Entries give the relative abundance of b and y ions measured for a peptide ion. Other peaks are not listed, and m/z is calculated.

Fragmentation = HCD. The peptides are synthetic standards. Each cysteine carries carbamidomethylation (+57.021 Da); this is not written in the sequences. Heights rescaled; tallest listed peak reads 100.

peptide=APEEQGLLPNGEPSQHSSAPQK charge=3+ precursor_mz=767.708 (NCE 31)
147.113 58 y1
169.097 52 b2
275.171 10 y2
298.140 36 b3
372.224 57 y3
427.182 23 b4
443.261 1 y4
485.241 3 y9++
530.293 20 y5
533.767 88 y10++
555.241 25 b5
612.262 14 b6
617.325 13 y6
626.799 3 y12++
725.346 26 b7
732.347 100 y14++
754.384 24 y7
788.889 34 y15++
838.430 52 b8
873.942 26 y17++
882.443 17 y8
935.483 7 b9
937.971 9 y18++
1002.493 3 y19++
1049.526 8 b10
1066.528 57 y10
1106.548 7 b11
1195.570 6 y11
1235.590 11 b12
1252.592 6 y12
1366.635 3 y13
1463.687 43 y14

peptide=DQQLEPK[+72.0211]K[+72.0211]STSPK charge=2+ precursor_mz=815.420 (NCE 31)
147.113 31 y1
244.093 47 b2
244.166 10 y2
331.198 10 y3
372.151 100 b3
432.245 6 y4
485.235 18 b4
508.785 18 y8++
519.277 14 y5
556.285 8 b8++
614.278 2 b5
719.393 7 y6
742.367 1 b12++
919.509 1 y7
1016.562 53 y8
1145.605 26 y9
1258.689 15 y10

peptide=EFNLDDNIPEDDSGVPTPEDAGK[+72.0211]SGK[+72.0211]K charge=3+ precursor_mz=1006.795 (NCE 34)
147.113 30 y1
277.118 17 b2
347.229 18 y2
391.161 41 b3
491.282 29 y4
580.793 32 y10++
691.398 22 y5
748.420 35 y6
819.457 50 y7
848.342 14 b7
934.484 40 y8
961.426 19 b8
1063.527 20 y9
1160.579 100 y10
1261.627 14 y11
1358.680 75 y12

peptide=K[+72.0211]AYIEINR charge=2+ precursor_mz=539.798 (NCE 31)
175.119 50 y1
272.160 47 b2
289.162 8 y2
322.690 2 y5++
339.179 4 b5++
402.246 23 y3
404.222 1 y6++
435.224 42 b3
531.289 49 y4
548.308 2 b4
644.373 47 y5
677.350 7 b5
807.436 100 y6
878.473 44 y7

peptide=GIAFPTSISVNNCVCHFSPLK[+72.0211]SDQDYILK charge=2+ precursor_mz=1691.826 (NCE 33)
171.113 69 b2
242.150 100 b3
260.197 28 y2
373.281 25 y3
536.344 33 y4

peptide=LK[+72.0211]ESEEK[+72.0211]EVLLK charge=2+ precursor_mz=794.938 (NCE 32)
147.113 66 y1
260.197 20 y2
314.207 100 b2
373.281 21 y3
443.250 30 b3
472.349 11 y4
530.282 7 b4
559.267 5 b8++
601.392 19 y5
608.801 2 b9++
738.396 11 y11++
788.367 4 b6
801.508 15 y6
930.551 15 y7
988.483 25 b7
1059.593 19 y8
1117.526 1 b8
1146.625 69 y9
1216.594 7 b9
1275.668 85 y10
1329.678 6 b10
1475.784 4 y11

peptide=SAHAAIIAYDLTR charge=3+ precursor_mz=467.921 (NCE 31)
159.076 3 b2
175.119 100 y1
252.642 1 y4++
276.167 13 y2
296.135 5 b3
332.692 3 b7++
334.174 9 y5++
367.172 13 b4
389.251 32 y3
438.210 65 b5
482.777 4 y8++
504.278 61 y4
518.295 13 y9++
551.294 60 b6
553.814 2 y10++
563.798 6 b11++
664.378 24 b7
667.341 52 y5
735.415 14 b8
738.378 44 y6
851.462 5 y7
964.546 1 y8
1013.505 1 b10

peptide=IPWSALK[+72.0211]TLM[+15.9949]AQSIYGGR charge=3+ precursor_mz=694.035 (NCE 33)
175.119 100 y1
211.144 28 b2
289.162 16 y3
452.225 18 y4
484.255 16 b4
565.309 11 y5
652.341 38 y6
780.400 10 y7
851.437 20 y8
935.480 19 y16++
998.472 8 y9

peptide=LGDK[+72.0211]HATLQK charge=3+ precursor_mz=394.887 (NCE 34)
147.113 100 y1
171.113 17 b2
275.171 44 y2
286.140 7 b3
312.161 13 b5++
347.680 6 b6++
349.203 28 y6++
388.255 27 y3
398.203 12 b7++
449.261 44 y7++
486.256 6 b4
489.303 48 y4
506.775 16 y8++
535.285 47 y9++
560.340 74 y5
623.315 6 b5
694.352 13 b6
697.399 72 y6
795.400 59 b7
897.515 5 y7

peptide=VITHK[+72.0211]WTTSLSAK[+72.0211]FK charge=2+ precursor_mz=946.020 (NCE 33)
147.113 36 y1
213.160 25 b2
294.181 62 y2
314.207 11 b3
451.266 49 b4
494.297 48 y3
565.334 25 y4
651.382 80 b5
652.366 40 y5
789.420 25 y12++
837.462 26 b6
839.944 27 y13++
953.530 37 y8
1054.578 79 y9
1240.657 100 y10
1397.742 19 b12
1440.773 68 y11
1577.832 21 y12